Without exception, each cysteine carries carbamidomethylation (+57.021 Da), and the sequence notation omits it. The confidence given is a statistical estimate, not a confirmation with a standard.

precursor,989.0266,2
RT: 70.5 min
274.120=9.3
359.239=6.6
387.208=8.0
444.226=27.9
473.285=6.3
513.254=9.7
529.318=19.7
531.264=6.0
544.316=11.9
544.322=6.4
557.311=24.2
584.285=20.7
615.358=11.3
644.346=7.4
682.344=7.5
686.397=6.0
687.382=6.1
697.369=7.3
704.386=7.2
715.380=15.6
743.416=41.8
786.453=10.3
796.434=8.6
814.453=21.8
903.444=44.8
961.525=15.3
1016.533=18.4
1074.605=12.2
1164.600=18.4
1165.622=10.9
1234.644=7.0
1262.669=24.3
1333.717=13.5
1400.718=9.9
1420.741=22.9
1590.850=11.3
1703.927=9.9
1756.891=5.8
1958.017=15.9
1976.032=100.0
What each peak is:
359.239  y3
473.285  y4
544.322  y5
615.358  y6
686.397  y7
743.416  y8
903.444  y9
1016.533  y10
1262.669  y12
1333.717  y13
1420.741  y14
1590.850  y16
1703.927  y17
274.120  b2
387.208  b3
444.226  b4
557.311  b5
644.346  b6
715.380  b7
814.453  b8
961.525  b9
1074.605  b10
1234.644  b11
697.369  b7-H2O
796.434  b8-H2O
529.318  a5
786.453  a8
Best candidate: LCLGLSAVFLCGAAANAIR (almost certain, 99%)
PTMs: only the fixed ones
Elemental formula: C86H145N25O24S2
Explained intensity: 65%
Source protein: ATP-binding cassette sub-family B member 10, mitochondrial (ABCB10, Q9NRK6)
Residues: 214-232
Neutral mass: 1976.039 Da
Residues whose order the peaks leave open: L1-C2, A17-R19

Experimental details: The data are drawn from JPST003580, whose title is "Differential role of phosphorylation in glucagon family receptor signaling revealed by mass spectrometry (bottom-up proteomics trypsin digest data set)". Sample from Homo sapiens. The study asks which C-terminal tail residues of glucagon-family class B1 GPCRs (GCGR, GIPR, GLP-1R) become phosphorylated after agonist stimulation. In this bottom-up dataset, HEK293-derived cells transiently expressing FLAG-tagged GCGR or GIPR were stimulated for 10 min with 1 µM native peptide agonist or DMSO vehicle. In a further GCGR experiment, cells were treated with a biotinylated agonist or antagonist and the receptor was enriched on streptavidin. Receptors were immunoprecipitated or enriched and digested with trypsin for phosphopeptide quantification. The sample: strain: FreeStyle 293-F; material: cells; treatment: biotinylated GCGR agonist; dose: 1 µM; time: 10 min. The enzyme used for digestion was trypsin.